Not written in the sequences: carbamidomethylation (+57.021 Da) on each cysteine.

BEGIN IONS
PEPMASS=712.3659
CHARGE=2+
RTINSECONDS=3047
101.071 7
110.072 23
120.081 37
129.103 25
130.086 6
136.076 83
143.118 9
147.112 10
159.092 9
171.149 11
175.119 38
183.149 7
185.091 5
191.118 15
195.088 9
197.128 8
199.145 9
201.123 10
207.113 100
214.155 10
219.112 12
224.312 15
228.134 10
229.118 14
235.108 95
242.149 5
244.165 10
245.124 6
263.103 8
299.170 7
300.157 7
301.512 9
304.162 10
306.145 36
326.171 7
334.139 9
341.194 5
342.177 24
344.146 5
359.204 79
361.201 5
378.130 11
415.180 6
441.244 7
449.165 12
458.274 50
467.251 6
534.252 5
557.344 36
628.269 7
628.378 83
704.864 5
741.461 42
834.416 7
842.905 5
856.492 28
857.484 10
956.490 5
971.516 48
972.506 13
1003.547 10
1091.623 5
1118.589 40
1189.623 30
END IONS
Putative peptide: AYAFDDIAVVPSR
Reliability: confident
Modified residues: none | Elemental formula: C65H98N16O20 | Intensity explained: 79% | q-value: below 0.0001 | Species: Streptomyces peucetius
Assigned peaks: 175.119 = y1 | 359.204 = y3 | 458.274 = y4 | 557.344 = y5 | 628.378 = y6 | 741.461 = y7 | 856.492 = y8 | 971.516 = y9 | 1118.589 = y10 | 1189.623 = y11 | 235.108 = b2 | 306.145 = b3 | 245.124 = y2-NH3 | 341.194 = y3-H2O | 342.177 = y3-NH3 | 441.244 = y4-NH3 | 207.113 = a2 | 171.149 = VV-CO internal | 185.091 = PS internal | 191.118 = AF-CO internal | 197.128 = VP internal | 199.145 = VV internal | 201.123 = DI-CO internal | 219.112 = AF internal | 229.118 = DI internal | 263.103 = FD internal | 300.157 = DIA internal | 334.139 = AFD internal | 344.146 = DDI internal | 378.130 = FDD internal | 415.180 = DDIA internal | 449.165 = AFDD internal | 120.081 = immonium F | 136.076 = immonium Y

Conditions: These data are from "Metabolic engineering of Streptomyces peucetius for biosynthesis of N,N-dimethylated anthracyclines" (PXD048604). Sample source (organism): Streptomyces peucetius subsp. caesius. The proteins underwent trypsin digestion. Fragment spectra were generated by HCD and measured on Q Exactive HF.